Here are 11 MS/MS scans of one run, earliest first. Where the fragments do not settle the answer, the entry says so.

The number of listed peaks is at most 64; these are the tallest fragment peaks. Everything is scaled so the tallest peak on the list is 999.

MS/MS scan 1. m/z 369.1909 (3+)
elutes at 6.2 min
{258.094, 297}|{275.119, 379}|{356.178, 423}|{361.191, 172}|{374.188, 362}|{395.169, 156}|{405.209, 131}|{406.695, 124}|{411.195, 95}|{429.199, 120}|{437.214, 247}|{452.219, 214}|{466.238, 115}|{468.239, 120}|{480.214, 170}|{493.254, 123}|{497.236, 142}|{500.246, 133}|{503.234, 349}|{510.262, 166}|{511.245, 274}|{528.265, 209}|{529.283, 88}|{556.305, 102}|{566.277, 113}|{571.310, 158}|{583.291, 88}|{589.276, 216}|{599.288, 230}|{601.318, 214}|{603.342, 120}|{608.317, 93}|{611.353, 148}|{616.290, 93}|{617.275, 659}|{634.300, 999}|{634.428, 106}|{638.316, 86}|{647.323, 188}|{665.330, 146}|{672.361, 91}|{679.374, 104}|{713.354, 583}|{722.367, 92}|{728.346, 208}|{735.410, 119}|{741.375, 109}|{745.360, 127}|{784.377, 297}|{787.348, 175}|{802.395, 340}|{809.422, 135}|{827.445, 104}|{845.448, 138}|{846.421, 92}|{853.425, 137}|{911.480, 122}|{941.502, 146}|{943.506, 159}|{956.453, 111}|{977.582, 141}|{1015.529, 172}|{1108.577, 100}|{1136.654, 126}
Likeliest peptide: HHVENKGATL, probability 90%
Share of listed intensity explained: 34%
Ions assigned:
{258.094, 297} unassigned|{275.119, 379} b2|{356.178, 423} b3-H2O|{361.191, 172} unassigned|{374.188, 362} b3|{395.169, 156} unassigned|{405.209, 131} unassigned|{406.695, 124} unassigned|{411.195, 95} unassigned|{429.199, 120} internal-ENKG|{437.214, 247} b8²⁺|{452.219, 214} unassigned|{466.238, 115} unassigned|{468.239, 120} unassigned|{480.214, 170} internal-HVEN|{493.254, 123} unassigned|{497.236, 142} unassigned|{500.246, 133} unassigned|{503.234, 349} b4|{510.262, 166} unassigned|{511.245, 274} unassigned|{528.265, 209} unassigned|{529.283, 88} unassigned|{556.305, 102} unassigned|{566.277, 113} unassigned|{571.310, 158} unassigned|{583.291, 88} unassigned|{589.276, 216} a5|{599.288, 230} unassigned|{601.318, 214} unassigned|{603.342, 120} y6|{608.317, 93} unassigned|{611.353, 148} unassigned|{616.290, 93} unassigned|{617.275, 659} b5|{634.300, 999} unassigned|{634.428, 106} unassigned|{638.316, 86} unassigned|{647.323, 188} unassigned|{665.330, 146} unassigned|{672.361, 91} unassigned|{679.374, 104} unassigned|{713.354, 583} unassigned|{722.367, 92} unassigned|{728.346, 208} b6-NH3|{735.410, 119} unassigned|{741.375, 109} unassigned|{745.360, 127} b6|{784.377, 297} b7-H2O|{787.348, 175} unassigned|{802.395, 340} b7|{809.422, 135} unassigned|{827.445, 104} unassigned|{845.448, 138} unassigned|{846.421, 92} unassigned|{853.425, 137} unassigned|{911.480, 122} unassigned|{941.502, 146} unassigned|{943.506, 159} unassigned|{956.453, 111} b9-H2O|{977.582, 141} unassigned|{1015.529, 172} unassigned|{1108.577, 100} unassigned|{1136.654, 126} unassigned

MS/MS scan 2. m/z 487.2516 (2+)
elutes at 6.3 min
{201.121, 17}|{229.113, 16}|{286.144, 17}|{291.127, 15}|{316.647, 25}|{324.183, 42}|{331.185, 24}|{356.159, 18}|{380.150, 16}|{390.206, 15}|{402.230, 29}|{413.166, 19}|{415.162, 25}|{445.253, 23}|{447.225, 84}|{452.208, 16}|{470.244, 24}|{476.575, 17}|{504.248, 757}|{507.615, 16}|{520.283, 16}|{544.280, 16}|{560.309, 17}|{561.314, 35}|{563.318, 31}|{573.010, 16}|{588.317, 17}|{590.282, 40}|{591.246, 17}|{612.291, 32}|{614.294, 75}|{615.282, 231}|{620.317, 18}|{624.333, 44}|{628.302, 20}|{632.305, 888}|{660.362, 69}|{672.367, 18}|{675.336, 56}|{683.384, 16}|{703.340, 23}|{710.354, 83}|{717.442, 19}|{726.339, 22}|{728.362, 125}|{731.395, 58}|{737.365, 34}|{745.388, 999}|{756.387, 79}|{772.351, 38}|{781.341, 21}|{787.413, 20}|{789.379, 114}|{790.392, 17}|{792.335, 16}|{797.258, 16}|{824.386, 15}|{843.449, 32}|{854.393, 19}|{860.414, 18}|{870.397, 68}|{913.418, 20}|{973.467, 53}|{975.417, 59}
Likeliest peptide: unidentified

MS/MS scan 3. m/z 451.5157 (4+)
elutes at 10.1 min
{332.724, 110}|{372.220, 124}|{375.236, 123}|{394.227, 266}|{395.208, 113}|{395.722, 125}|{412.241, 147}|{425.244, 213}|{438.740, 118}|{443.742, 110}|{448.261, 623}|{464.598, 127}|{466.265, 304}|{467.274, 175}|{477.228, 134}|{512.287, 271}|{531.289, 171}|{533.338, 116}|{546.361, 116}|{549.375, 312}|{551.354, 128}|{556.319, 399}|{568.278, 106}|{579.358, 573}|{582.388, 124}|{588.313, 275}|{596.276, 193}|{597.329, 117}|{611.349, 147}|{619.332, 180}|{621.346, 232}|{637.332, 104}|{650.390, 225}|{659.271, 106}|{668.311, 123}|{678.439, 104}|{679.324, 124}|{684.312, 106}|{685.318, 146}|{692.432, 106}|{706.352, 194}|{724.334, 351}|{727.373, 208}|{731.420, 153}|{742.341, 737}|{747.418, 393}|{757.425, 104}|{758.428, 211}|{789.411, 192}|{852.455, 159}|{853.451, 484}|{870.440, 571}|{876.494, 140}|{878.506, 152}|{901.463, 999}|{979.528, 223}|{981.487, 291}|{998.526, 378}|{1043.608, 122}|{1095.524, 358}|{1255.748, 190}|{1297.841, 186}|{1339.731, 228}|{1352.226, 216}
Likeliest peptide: HSKIIIIKKGHAKDSQ, probability 98%
Share of listed intensity explained: 34%
Ions assigned:
{332.724, 110} unassigned|{372.220, 124} unassigned|{375.236, 123} unassigned|{394.227, 266} unassigned|{395.208, 113} unassigned|{395.722, 125} unassigned|{412.241, 147} unassigned|{425.244, 213} unassigned|{438.740, 118} unassigned|{443.742, 110} unassigned|{448.261, 623} b4-H2O|{464.598, 127} unassigned|{466.265, 304} b4|{467.274, 175} b4 M+1|{477.228, 134} y4|{512.287, 271} unassigned|{531.289, 171} unassigned|{533.338, 116} unassigned|{546.361, 116} unassigned|{549.375, 312} unassigned|{551.354, 128} b10-NH3²⁺|{556.319, 399} y10²⁺|{568.278, 106} unassigned|{579.358, 573} b5|{582.388, 124} unassigned|{588.313, 275} unassigned|{596.276, 193} unassigned|{597.329, 117} unassigned|{611.349, 147} unassigned|{619.332, 180} unassigned|{621.346, 232} unassigned|{637.332, 104} unassigned|{650.390, 225} unassigned|{659.271, 106} unassigned|{668.311, 123} y6-NH3|{678.439, 104} unassigned|{679.324, 124} unassigned|{684.312, 106} unassigned|{685.318, 146} y6|{692.432, 106} b6|{706.352, 194} unassigned|{724.334, 351} y7-H2O|{727.373, 208} unassigned|{731.420, 153} unassigned|{742.341, 737} y7|{747.418, 393} unassigned|{757.425, 104} unassigned|{758.428, 211} unassigned|{789.411, 192} unassigned|{852.455, 159} unassigned|{853.451, 484} unassigned|{870.440, 571} y8|{876.494, 140} unassigned|{878.506, 152} unassigned|{901.463, 999} unassigned|{979.528, 223} unassigned|{981.487, 291} y9-NH3|{998.526, 378} y9|{1043.608, 122} unassigned|{1095.524, 358} unassigned|{1255.748, 190} unassigned|{1297.841, 186} unassigned|{1339.731, 228} unassigned|{1352.226, 216} unassigned

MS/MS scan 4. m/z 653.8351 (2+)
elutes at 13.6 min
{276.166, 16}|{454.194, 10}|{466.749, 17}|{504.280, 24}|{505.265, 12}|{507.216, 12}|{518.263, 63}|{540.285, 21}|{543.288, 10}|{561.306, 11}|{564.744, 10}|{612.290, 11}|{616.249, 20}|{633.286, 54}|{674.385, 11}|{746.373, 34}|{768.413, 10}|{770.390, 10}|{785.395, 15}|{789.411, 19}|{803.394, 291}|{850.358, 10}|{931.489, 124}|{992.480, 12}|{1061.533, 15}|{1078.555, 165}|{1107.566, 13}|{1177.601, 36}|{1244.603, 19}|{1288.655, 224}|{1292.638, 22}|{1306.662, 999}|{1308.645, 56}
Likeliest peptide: EVFKGIDNRTQ, probability 99%
Share of listed intensity explained: 80%
Ions assigned:
{276.166, 16} unassigned|{454.194, 10} unassigned|{466.749, 17} unassigned|{504.280, 24} b4|{505.265, 12} unassigned|{507.216, 12} unassigned|{518.263, 63} y4|{540.285, 21} unassigned|{543.288, 10} b5-H2O|{561.306, 11} b5|{564.744, 10} unassigned|{612.290, 11} unassigned|{616.249, 20} y5-NH3|{633.286, 54} y5|{674.385, 11} b6|{746.373, 34} y6|{768.413, 10} unassigned|{770.390, 10} unassigned|{785.395, 15} y7-H2O|{789.411, 19} b7|{803.394, 291} y7|{850.358, 10} unassigned|{931.489, 124} y8|{992.480, 12} unassigned|{1061.533, 15} y9-NH3|{1078.555, 165} y9|{1107.566, 13} unassigned|{1177.601, 36} y10|{1244.603, 19} unassigned|{1288.655, 224} unassigned|{1292.638, 22} unassigned|{1306.662, 999} precursor|{1308.645, 56} unassigned

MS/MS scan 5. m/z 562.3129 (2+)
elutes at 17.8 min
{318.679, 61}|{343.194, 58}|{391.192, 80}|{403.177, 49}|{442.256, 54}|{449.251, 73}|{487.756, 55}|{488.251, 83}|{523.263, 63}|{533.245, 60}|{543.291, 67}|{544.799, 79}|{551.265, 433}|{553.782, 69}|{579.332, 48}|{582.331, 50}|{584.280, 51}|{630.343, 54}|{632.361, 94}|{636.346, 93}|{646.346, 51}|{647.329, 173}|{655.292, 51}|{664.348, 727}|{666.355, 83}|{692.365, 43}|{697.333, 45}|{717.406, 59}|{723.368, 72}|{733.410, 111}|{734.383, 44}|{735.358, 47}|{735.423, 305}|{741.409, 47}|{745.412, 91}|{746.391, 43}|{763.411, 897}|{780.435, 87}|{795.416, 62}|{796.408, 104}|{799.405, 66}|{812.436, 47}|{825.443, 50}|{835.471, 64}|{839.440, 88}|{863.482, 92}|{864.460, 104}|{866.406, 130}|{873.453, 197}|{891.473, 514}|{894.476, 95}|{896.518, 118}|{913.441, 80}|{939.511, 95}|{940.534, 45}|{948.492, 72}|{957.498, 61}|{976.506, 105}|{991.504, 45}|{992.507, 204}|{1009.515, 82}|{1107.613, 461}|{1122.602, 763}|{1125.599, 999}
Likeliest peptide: QRHEIVQTL, probability 98%
Share of listed intensity explained: 46%
Ions assigned:
{318.679, 61} unassigned|{343.194, 58} y3-H2O|{391.192, 80} unassigned|{403.177, 49} unassigned|{442.256, 54} y4-H2O|{449.251, 73} unassigned|{487.756, 55} b8-H2O²⁺|{488.251, 83} b8-NH3²⁺|{523.263, 63} a4|{533.245, 60} b4-H2O|{543.291, 67} unassigned|{544.799, 79} unassigned|{551.265, 433} b4|{553.782, 69} unassigned|{579.332, 48} unassigned|{582.331, 50} unassigned|{584.280, 51} unassigned|{630.343, 54} unassigned|{632.361, 94} unassigned|{636.346, 93} a5|{646.346, 51} b5-H2O|{647.329, 173} b5-NH3|{655.292, 51} unassigned|{664.348, 727} b5|{666.355, 83} unassigned|{692.365, 43} unassigned|{697.333, 45} unassigned|{717.406, 59} unassigned|{723.368, 72} unassigned|{733.410, 111} unassigned|{734.383, 44} unassigned|{735.358, 47} unassigned|{735.423, 305} a6|{741.409, 47} unassigned|{745.412, 91} b6-H2O|{746.391, 43} b6-NH3|{763.411, 897} b6|{780.435, 87} unassigned|{795.416, 62} unassigned|{796.408, 104} unassigned|{799.405, 66} unassigned|{812.436, 47} unassigned|{825.443, 50} unassigned|{835.471, 64} unassigned|{839.440, 88} y7|{863.482, 92} a7|{864.460, 104} unassigned|{866.406, 130} unassigned|{873.453, 197} b7-H2O|{891.473, 514} b7|{894.476, 95} unassigned|{896.518, 118} unassigned|{913.441, 80} unassigned|{939.511, 95} unassigned|{940.534, 45} unassigned|{948.492, 72} unassigned|{957.498, 61} unassigned|{976.506, 105} unassigned|{991.504, 45} unassigned|{992.507, 204} b8|{1009.515, 82} unassigned|{1107.613, 461} unassigned|{1122.602, 763} unassigned|{1125.599, 999} unassigned

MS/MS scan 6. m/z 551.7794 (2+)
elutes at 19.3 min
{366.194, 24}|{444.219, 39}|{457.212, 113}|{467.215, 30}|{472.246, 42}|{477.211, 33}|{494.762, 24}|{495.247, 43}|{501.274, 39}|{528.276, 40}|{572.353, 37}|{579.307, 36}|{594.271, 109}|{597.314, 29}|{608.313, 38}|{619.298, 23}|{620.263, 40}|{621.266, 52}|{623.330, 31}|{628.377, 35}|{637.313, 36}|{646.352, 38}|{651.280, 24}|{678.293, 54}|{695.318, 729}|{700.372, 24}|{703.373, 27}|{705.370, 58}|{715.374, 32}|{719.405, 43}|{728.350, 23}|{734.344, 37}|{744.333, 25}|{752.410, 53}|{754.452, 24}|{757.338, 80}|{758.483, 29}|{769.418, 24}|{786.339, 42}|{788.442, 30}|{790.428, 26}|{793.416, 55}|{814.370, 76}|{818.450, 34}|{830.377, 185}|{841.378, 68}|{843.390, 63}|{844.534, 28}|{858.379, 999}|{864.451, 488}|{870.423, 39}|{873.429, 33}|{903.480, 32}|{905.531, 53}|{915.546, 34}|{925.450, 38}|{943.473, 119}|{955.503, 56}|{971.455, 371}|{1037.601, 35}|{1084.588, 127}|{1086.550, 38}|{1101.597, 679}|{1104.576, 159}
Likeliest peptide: THARNDYLL, probability 98%
Share of listed intensity explained: 52%
Ions assigned:
{366.194, 24} unassigned|{444.219, 39} unassigned|{457.212, 113} internal-ARND|{467.215, 30} unassigned|{472.246, 42} unassigned|{477.211, 33} unassigned|{494.762, 24} unassigned|{495.247, 43} unassigned|{501.274, 39} unassigned|{528.276, 40} unassigned|{572.353, 37} unassigned|{579.307, 36} unassigned|{594.271, 109} unassigned|{597.314, 29} unassigned|{608.313, 38} unassigned|{619.298, 23} y5-H2O|{620.263, 40} unassigned|{621.266, 52} unassigned|{623.330, 31} unassigned|{628.377, 35} unassigned|{637.313, 36} y5|{646.352, 38} unassigned|{651.280, 24} unassigned|{678.293, 54} b6-NH3|{695.318, 729} b6|{700.372, 24} unassigned|{703.373, 27} unassigned|{705.370, 58} unassigned|{715.374, 32} unassigned|{719.405, 43} unassigned|{728.350, 23} unassigned|{734.344, 37} unassigned|{744.333, 25} unassigned|{752.410, 53} unassigned|{754.452, 24} unassigned|{757.338, 80} unassigned|{758.483, 29} unassigned|{769.418, 24} unassigned|{786.339, 42} unassigned|{788.442, 30} unassigned|{790.428, 26} unassigned|{793.416, 55} y6|{814.370, 76} unassigned|{818.450, 34} unassigned|{830.377, 185} a7|{841.378, 68} unassigned|{843.390, 63} unassigned|{844.534, 28} unassigned|{858.379, 999} b7|{864.451, 488} y7|{870.423, 39} unassigned|{873.429, 33} unassigned|{903.480, 32} unassigned|{905.531, 53} unassigned|{915.546, 34} unassigned|{925.450, 38} unassigned|{943.473, 119} a8|{955.503, 56} unassigned|{971.455, 371} b8|{1037.601, 35} unassigned|{1084.588, 127} unassigned|{1086.550, 38} unassigned|{1101.597, 679} unassigned|{1104.576, 159} unassigned

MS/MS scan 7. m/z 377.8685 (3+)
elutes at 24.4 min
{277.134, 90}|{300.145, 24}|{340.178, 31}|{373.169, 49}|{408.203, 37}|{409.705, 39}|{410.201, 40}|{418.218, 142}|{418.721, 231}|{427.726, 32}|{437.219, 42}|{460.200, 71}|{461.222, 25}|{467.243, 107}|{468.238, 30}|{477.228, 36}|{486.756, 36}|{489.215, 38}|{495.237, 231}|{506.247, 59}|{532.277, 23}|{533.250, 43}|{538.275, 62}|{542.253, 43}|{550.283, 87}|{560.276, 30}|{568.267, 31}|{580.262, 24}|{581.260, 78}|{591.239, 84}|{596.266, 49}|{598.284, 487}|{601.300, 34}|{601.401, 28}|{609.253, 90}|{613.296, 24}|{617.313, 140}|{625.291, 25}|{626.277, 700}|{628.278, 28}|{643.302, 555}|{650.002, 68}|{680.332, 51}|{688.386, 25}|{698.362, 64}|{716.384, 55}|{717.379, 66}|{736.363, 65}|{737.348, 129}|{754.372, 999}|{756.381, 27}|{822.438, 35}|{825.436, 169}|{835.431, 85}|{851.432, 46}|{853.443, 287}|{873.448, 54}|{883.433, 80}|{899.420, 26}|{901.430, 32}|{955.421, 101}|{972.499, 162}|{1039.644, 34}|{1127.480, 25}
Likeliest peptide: HRNSMKVFL, probability 70%
Ions assigned:
{277.134, 90} b2-NH3|{300.145, 24} unassigned|{340.178, 31} unassigned|{373.169, 49} unassigned|{408.203, 37} b3|{409.705, 39} unassigned|{410.201, 40} unassigned|{418.218, 142} b7-H2O²⁺|{418.721, 231} unassigned|{427.726, 32} unassigned|{437.219, 42} unassigned|{460.200, 71} unassigned|{461.222, 25} unassigned|{467.243, 107} a4|{468.238, 30} a4 M+1|{477.228, 36} b4-H2O|{486.756, 36} unassigned|{489.215, 38} internal-RNSM|{495.237, 231} b4|{506.247, 59} unassigned|{532.277, 23} unassigned|{533.250, 43} unassigned|{538.275, 62} unassigned|{542.253, 43} unassigned|{550.283, 87} unassigned|{560.276, 30} unassigned|{568.267, 31} unassigned|{580.262, 24} unassigned|{581.260, 78} unassigned|{591.239, 84} unassigned|{596.266, 49} unassigned|{598.284, 487} a5|{601.300, 34} unassigned|{601.401, 28} unassigned|{609.253, 90} b5-NH3|{613.296, 24} unassigned|{617.313, 140} unassigned|{625.291, 25} unassigned|{626.277, 700} b5|{628.278, 28} unassigned|{643.302, 555} unassigned|{650.002, 68} unassigned|{680.332, 51} unassigned|{688.386, 25} unassigned|{698.362, 64} unassigned|{716.384, 55} unassigned|{717.379, 66} unassigned|{736.363, 65} b6-H2O|{737.348, 129} b6-NH3|{754.372, 999} b6|{756.381, 27} unassigned|{822.438, 35} unassigned|{825.436, 169} a7|{835.431, 85} b7-H2O|{851.432, 46} unassigned|{853.443, 287} b7|{873.448, 54} unassigned|{883.433, 80} unassigned|{899.420, 26} unassigned|{901.430, 32} unassigned|{955.421, 101} unassigned|{972.499, 162} unassigned|{1039.644, 34} unassigned|{1127.480, 25} unassigned

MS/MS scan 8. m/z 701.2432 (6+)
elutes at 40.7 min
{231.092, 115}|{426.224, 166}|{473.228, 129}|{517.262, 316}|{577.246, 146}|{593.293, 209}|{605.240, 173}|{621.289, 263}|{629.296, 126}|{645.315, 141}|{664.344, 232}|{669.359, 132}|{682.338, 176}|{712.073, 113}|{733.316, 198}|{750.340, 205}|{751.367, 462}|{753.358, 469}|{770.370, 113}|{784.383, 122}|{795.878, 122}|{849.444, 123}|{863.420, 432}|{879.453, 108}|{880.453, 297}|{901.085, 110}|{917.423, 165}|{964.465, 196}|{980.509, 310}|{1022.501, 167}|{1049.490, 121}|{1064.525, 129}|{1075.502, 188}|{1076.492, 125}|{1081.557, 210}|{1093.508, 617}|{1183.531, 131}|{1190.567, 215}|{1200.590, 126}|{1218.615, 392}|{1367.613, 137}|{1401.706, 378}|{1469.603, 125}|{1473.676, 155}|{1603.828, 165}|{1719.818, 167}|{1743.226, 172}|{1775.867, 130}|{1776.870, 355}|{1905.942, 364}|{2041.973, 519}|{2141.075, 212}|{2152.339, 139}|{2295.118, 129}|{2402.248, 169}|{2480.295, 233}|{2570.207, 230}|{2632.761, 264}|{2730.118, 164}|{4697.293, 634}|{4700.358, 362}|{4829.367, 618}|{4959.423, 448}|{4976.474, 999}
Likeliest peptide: unassigned

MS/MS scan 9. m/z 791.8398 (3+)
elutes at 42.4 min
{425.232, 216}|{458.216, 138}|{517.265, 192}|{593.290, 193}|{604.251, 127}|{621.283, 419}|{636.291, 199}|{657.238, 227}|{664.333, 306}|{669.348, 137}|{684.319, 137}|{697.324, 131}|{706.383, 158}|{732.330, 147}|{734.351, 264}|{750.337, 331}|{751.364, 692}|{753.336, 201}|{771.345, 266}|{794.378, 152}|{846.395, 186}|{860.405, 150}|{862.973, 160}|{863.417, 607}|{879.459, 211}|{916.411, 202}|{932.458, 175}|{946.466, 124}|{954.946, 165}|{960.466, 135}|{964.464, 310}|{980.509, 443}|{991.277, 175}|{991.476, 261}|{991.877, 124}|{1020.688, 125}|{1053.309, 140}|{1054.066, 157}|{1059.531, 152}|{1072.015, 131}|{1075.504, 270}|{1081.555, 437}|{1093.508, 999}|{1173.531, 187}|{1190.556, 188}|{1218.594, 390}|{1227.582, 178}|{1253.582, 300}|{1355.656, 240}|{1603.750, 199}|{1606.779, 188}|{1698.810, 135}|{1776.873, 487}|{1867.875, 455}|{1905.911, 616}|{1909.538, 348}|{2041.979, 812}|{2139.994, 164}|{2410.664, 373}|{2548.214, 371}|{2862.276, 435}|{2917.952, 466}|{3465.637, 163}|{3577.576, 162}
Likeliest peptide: unknown

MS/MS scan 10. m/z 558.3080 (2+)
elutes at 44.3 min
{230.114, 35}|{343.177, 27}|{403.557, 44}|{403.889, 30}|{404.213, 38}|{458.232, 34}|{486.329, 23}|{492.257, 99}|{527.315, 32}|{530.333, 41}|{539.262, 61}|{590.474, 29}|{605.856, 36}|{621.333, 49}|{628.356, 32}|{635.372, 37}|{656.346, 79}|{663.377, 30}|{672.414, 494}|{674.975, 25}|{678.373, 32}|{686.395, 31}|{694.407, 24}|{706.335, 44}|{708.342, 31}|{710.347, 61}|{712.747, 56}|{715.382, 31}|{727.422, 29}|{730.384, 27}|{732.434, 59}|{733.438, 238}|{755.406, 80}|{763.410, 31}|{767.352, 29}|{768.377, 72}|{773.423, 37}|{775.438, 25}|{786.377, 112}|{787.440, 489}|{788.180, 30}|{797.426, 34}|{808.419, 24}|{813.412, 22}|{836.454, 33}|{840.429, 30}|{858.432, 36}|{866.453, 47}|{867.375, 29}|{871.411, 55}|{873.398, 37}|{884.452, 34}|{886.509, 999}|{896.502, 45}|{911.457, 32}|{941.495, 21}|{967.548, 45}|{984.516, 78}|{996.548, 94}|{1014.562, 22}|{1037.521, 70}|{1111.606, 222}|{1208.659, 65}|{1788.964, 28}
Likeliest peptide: TQVDWRVVL, probability 99%
Share of listed intensity explained: 49%
Ions assigned:
{230.114, 35} b2|{343.177, 27} unassigned|{403.557, 44} unassigned|{403.889, 30} unassigned|{404.213, 38} unassigned|{458.232, 34} unassigned|{486.329, 23} y4|{492.257, 99} unassigned|{527.315, 32} unassigned|{530.333, 41} unassigned|{539.262, 61} unassigned|{590.474, 29} unassigned|{605.856, 36} unassigned|{621.333, 49} unassigned|{628.356, 32} unassigned|{635.372, 37} unassigned|{656.346, 79} unassigned|{663.377, 30} unassigned|{672.414, 494} y5|{674.975, 25} unassigned|{678.373, 32} unassigned|{686.395, 31} unassigned|{694.407, 24} unassigned|{706.335, 44} unassigned|{708.342, 31} unassigned|{710.347, 61} unassigned|{712.747, 56} unassigned|{715.382, 31} unassigned|{727.422, 29} unassigned|{730.384, 27} unassigned|{732.434, 59} unassigned|{733.438, 238} unassigned|{755.406, 80} unassigned|{763.410, 31} unassigned|{767.352, 29} unassigned|{768.377, 72} b6-H2O|{773.423, 37} unassigned|{775.438, 25} unassigned|{786.377, 112} b6|{787.440, 489} y6|{788.180, 30} unassigned|{797.426, 34} unassigned|{808.419, 24} unassigned|{813.412, 22} unassigned|{836.454, 33} unassigned|{840.429, 30} unassigned|{858.432, 36} unassigned|{866.453, 47} unassigned|{867.375, 29} unassigned|{871.411, 55} unassigned|{873.398, 37} unassigned|{884.452, 34} unassigned|{886.509, 999} y7|{896.502, 45} unassigned|{911.457, 32} unassigned|{941.495, 21} unassigned|{967.548, 45} unassigned|{984.516, 78} b8|{996.548, 94} y8-H2O|{1014.562, 22} y8|{1037.521, 70} unassigned|{1111.606, 222} unassigned|{1208.659, 65} unassigned|{1788.964, 28} unassigned

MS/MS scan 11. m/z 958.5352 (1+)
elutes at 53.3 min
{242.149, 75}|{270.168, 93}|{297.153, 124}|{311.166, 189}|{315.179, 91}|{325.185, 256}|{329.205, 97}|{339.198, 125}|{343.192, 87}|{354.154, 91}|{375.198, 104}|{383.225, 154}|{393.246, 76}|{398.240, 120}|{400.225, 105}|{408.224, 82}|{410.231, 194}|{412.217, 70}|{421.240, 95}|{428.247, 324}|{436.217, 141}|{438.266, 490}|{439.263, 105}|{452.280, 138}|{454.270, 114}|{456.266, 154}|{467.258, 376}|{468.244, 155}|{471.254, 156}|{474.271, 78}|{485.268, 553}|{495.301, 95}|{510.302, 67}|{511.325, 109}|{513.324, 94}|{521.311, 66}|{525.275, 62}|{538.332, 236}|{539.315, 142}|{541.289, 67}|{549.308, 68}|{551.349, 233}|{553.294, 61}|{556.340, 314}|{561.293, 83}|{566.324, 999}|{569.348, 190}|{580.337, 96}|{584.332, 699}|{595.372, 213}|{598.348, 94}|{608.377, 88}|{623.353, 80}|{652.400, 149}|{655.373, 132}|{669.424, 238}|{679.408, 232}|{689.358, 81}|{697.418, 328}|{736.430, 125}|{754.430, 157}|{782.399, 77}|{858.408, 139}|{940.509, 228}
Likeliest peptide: GVIQSVIGW, probability 98%
Share of listed intensity explained: 47%
Ions assigned:
{242.149, 75} unassigned|{270.168, 93} unassigned|{297.153, 124} unassigned|{311.166, 189} unassigned|{315.179, 91} unassigned|{325.185, 256} unassigned|{329.205, 97} unassigned|{339.198, 125} unassigned|{343.192, 87} unassigned|{354.154, 91} unassigned|{375.198, 104} y3|{383.225, 154} unassigned|{393.246, 76} unassigned|{398.240, 120} b4|{400.225, 105} unassigned|{408.224, 82} unassigned|{410.231, 194} unassigned|{412.217, 70} unassigned|{421.240, 95} unassigned|{428.247, 324} internal-VIQS|{436.217, 141} unassigned|{438.266, 490} unassigned|{439.263, 105} unassigned|{452.280, 138} unassigned|{454.270, 114} unassigned|{456.266, 154} unassigned|{467.258, 376} b5-H2O|{468.244, 155} b5-NH3|{471.254, 156} unassigned|{474.271, 78} y4|{485.268, 553} b5|{495.301, 95} unassigned|{510.302, 67} unassigned|{511.325, 109} unassigned|{513.324, 94} unassigned|{521.311, 66} unassigned|{525.275, 62} unassigned|{538.332, 236} unassigned|{539.315, 142} unassigned|{541.289, 67} unassigned|{549.308, 68} unassigned|{551.349, 233} unassigned|{553.294, 61} unassigned|{556.340, 314} a6|{561.293, 83} y5|{566.324, 999} b6-H2O|{569.348, 190} unassigned|{580.337, 96} unassigned|{584.332, 699} b6|{595.372, 213} unassigned|{598.348, 94} unassigned|{608.377, 88} unassigned|{623.353, 80} unassigned|{652.400, 149} unassigned|{655.373, 132} unassigned|{669.424, 238} a7|{679.408, 232} b7-H2O|{689.358, 81} y6|{697.418, 328} b7|{736.430, 125} b8-H2O|{754.430, 157} b8|{782.399, 77} unassigned|{858.408, 139} unassigned|{940.509, 228} precursor-H2O

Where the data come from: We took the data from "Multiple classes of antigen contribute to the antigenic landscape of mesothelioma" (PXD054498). The sample was sourced from Homo sapiens. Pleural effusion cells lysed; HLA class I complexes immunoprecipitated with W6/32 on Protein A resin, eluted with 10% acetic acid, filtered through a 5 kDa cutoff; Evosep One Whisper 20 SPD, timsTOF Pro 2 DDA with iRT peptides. The sample: material: pleural effusion cells; clinical group: epithelioid malignant pleural mesothelioma; extract: HLA class I peptides (W6/32 immunoprecipitation). Protease digestion: not performed. Measured on Bruker Daltonics timsTOF series.